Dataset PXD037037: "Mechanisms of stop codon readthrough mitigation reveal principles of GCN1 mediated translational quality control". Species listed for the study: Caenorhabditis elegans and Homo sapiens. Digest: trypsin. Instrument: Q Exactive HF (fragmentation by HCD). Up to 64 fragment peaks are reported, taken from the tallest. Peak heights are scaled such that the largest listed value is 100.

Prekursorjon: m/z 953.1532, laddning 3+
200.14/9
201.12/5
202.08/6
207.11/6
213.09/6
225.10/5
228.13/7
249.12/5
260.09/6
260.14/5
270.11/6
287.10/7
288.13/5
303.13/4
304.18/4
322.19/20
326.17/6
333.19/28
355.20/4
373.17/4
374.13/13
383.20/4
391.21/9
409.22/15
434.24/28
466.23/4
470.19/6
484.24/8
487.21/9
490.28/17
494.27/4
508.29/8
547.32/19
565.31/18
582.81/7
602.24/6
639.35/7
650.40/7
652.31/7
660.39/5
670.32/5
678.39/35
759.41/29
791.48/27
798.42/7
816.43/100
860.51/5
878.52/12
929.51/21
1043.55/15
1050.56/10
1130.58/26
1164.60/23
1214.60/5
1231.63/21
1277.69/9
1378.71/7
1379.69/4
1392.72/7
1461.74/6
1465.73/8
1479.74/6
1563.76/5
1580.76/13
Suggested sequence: ALHSVGLLSGDNIDSFTSNIGPDLTWK
Confidence: 99%
Modifications: none
Precursor error: +2.9 ppm
Intensity explained: 91%
Backbone bonds with an ion: 21 of 26
Residues the ladder does not order: A1-H3, G10-D11, P22-D23, W26-K27
Explained peaks:
200.14/9 "internal NI-28"
201.12/5 "internal LS"
202.08/6 "internal SN"
207.11/6 "?"
213.09/6 "internal PD"
225.10/5 "internal HS"
228.13/7 "internal NI"
249.12/5 "internal FT"
260.09/6 "internal SGD"
260.14/5 "internal TW-28"
270.11/6 "internal GPD"
287.10/7 "internal GDN"
288.13/5 "internal TW"
303.13/4 "internal TSN"
304.18/4 "b3-18"
322.19/20 "b3"
326.17/6 "internal PDL"
333.19/28 "y2"
355.20/4 "?"
373.17/4 "internal LSGD"
374.13/13 "internal SGDN"
383.20/4 "internal IGPD"
391.21/9 "b4-18"
409.22/15 "b4"
434.24/28 "y3"
466.23/4 "?"
470.19/6 "?"
484.24/8 "?"
487.21/9 "?"
490.28/17 "b5-18"
494.27/4 "?"
508.29/8 "b5"
547.32/19 "y4"
565.31/18 "b6"
582.81/7 "b12(2+)"
602.24/6 "?"
639.35/7 "b13(2+)"
650.40/7 "a7"
652.31/7 "?"
660.39/5 "b7-18"
670.32/5 "?"
678.39/35 "b7"
759.41/29 "y6"
791.48/27 "b8"
798.42/7 "y7-18"
816.43/100 "y7"
860.51/5 "b9-18"
878.52/12 "b9"
929.51/21 "y8"
1043.55/15 "y9"
1050.56/10 "b11"
1130.58/26 "y10"
1164.60/23 "b12"
1214.60/5 "y11-17"
1231.63/21 "y11"
1277.69/9 "b13"
1378.71/7 "y12"
1379.69/4 "?"
1392.72/7 "b14"
1461.74/6 "b15-18"
1465.73/8 "y13"
1479.74/6 "b15"
1563.76/5 "?"
1580.76/13 "y14"